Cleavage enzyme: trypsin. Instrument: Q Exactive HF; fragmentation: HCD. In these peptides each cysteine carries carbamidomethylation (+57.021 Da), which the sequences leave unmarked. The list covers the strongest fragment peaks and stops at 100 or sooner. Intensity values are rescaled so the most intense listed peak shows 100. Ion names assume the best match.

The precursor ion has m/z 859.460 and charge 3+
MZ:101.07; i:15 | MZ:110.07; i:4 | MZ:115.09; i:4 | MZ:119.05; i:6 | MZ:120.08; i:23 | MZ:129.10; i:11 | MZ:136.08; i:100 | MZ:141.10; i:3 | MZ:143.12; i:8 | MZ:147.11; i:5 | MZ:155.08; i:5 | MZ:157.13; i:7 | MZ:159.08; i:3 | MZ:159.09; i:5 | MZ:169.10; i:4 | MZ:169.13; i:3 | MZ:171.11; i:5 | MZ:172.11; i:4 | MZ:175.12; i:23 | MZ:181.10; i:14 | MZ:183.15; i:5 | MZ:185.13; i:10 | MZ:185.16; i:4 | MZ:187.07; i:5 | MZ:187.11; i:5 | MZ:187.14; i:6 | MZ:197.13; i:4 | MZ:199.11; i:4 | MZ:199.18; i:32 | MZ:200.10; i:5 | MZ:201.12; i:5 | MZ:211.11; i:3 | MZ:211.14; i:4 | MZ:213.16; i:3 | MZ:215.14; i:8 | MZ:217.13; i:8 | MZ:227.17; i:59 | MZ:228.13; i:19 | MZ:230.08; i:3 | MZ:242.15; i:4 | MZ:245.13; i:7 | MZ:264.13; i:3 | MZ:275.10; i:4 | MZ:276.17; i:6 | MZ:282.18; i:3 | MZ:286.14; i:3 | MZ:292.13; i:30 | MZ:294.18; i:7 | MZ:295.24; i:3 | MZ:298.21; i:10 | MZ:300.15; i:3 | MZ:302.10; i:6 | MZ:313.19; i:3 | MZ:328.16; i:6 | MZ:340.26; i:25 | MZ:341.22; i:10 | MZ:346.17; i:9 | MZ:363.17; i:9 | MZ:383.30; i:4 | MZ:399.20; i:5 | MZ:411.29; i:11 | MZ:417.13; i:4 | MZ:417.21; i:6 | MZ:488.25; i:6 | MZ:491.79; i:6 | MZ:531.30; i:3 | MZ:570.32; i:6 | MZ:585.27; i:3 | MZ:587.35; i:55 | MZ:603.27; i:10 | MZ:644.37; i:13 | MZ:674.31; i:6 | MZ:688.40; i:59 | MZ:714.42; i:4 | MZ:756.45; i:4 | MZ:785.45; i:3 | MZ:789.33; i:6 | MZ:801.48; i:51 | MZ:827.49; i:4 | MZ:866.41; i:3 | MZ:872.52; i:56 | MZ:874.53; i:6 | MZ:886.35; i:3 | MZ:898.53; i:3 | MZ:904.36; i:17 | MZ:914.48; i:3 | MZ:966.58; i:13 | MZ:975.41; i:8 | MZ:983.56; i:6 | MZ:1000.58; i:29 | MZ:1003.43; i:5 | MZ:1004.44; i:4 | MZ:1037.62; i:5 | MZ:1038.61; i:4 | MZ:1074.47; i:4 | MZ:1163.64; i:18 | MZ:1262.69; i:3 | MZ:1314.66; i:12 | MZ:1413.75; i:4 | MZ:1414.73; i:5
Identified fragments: 175.12 [y1] | 276.17 [y2] | 587.35 [y5] | 294.18 [y5^2] | 688.40 [y6] | 801.48 [y7] | 872.52 [y8] | 1000.58 [y9] | 1163.64 [y10] | 227.17 [b2] | 340.26 [b3] | 411.29 [b4] | 827.49 [b8] | 1314.66 [b13] | 570.32 [y5-NH3] | 983.56 [y9-NH3] | 491.79 [y9-H2O^2] | 199.18 [a2] | 383.30 [a4] | 141.10 [int. AP-CO] | 157.13 [int. IA-CO] | 159.08 [int. AD-CO] | 169.10 [int. AP] | 171.11 [int. TP-CO] | 172.11 [int. QA-CO] | 181.10 [int. TP-H2O] | 185.13 [int. IA] | 187.07 [int. AD] | 187.14 [int. IT-CO] | 197.13 [int. IT-H2O] | 199.11 [int. TP] | 200.10 [int. QA] | 215.14 [int. IT] | 217.13 [int. PF-CO] | 245.13 [int. PF] | 264.13 [int. YQ-CO] | 282.18 [int. IAP] | 292.13 [int. YQ] | 298.21 [int. LIA] | 300.15 [int. TPT] | 302.10 [int. DAD] | 313.19 [int. QAI] | 346.17 [int. PFT] | 363.17 [int. YQA] | 417.13 [int. DADD] | 417.21 [int. APFT] | 488.25 [int. PFTAA] | 603.27 [int. PFTAAD] | 101.07 [Imm-Q] | 120.08 [Imm-F] | 136.08 [Imm-Y]
Top candidate: LLIAPFTAADADDVYQAITPTLTR [0.99]
Mods: none | Chemical formula: C117H186N28O37 | Calculated mass: 2575.3534 Da | Explained intensity: 75% | Bonds covered: 13 of 23 | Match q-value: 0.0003 | Measured neutral mass: 2575.358 Da | Residues the ladder does not order: P5-A8, A9-D13, P20-L22